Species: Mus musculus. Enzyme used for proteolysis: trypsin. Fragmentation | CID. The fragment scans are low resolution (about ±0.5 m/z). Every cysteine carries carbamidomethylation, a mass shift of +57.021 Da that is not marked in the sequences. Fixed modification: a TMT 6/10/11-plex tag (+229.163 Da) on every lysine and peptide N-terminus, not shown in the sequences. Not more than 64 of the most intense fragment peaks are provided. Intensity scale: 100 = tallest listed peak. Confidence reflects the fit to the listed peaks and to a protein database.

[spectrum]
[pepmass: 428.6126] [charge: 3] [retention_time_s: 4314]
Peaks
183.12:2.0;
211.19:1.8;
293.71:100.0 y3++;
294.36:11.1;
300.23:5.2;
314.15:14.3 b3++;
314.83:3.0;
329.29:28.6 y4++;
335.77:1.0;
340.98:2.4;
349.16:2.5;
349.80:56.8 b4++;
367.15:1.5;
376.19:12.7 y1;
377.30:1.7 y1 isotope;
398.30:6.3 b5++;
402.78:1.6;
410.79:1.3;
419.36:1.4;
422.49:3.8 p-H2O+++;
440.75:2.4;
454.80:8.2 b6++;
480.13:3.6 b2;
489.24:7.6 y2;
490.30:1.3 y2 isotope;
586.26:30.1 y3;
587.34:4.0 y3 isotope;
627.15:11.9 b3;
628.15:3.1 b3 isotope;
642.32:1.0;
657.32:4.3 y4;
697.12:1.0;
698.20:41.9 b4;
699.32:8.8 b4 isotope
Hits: {"HLFAPLK": 0.99}
Modified residues: only the fixed ones
Precursor error: -0.6 ppm
Share of listed intensity explained: 90%